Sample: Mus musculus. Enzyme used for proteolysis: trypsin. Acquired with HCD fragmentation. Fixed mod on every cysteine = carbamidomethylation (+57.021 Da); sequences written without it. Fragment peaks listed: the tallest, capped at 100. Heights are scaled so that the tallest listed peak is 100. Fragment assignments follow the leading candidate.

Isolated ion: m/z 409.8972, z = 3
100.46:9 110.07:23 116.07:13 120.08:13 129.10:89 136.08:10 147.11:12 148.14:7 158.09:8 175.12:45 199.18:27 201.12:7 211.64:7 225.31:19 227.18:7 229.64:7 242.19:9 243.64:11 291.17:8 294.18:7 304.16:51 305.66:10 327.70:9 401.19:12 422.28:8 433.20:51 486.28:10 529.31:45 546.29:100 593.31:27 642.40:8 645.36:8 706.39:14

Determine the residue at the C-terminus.
R (arginine).

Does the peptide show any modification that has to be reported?
Yes, it bears oxidation on M3.

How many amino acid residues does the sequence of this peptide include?
Number of residues: 10.

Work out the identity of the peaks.
158.09 -> y1-NH3, 175.12 -> y1, 242.19 -> b2, 243.64 -> b4 2+, 294.18 -> internal PPV, 304.16 -> y2, 422.28 -> b4-CH4SO, 433.20 -> y3, 486.28 -> b4, 546.29 -> y4, 645.36 -> y5

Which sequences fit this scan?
{"LKM[Oxidation]PPVLEER": "98%"}

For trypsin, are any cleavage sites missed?
Cleavage did not occur after K2; the total is 1.

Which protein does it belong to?
Small ribosomal subunit protein mS22 (Mrps22, Q9CXW2), residues 125 to 134.